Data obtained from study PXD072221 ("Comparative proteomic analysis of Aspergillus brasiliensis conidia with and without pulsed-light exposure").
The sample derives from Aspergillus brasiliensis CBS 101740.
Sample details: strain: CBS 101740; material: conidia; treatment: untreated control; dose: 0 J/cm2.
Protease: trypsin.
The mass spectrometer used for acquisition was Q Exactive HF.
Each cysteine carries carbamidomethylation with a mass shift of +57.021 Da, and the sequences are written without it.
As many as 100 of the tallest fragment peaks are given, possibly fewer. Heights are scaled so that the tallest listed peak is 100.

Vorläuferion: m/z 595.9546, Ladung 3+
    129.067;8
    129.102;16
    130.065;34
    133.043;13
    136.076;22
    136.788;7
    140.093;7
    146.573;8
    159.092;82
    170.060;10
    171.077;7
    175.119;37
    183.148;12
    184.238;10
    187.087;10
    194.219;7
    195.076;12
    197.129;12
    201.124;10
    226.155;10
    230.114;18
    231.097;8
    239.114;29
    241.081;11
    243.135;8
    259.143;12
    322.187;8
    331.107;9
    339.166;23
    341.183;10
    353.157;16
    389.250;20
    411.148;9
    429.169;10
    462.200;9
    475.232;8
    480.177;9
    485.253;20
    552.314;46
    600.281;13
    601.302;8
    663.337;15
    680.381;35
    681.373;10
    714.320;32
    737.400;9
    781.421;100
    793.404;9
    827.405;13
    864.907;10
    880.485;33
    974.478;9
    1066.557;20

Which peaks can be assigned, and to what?
781.421 (y6); 159.092 (W immonium); 552.314 (y4); 175.119 (y1); 680.381 (y5); 880.485 (y7); 136.076 (Y immonium); 389.250 (y3); 1066.557 (y8); 230.114 (int(TQ)); 663.337 (y5-NH3); 133.043 (C(cam) immonium); 259.143 (y2-NH3); 241.081 (b2-H2O); 201.124 (int(VT)); 462.200 (int(STCL)); 231.097 (a2)

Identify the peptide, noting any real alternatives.
EESTCLWVTQYLTR
Confidence in the match: 99%

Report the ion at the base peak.
You are looking at y6 at m/z 781.421, which corresponds to the last 6 residues (TQYLTR), charge 1+.

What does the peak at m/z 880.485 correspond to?
m/z 880.485 is y7: the last 7 residues (VTQYLTR), charge 1+.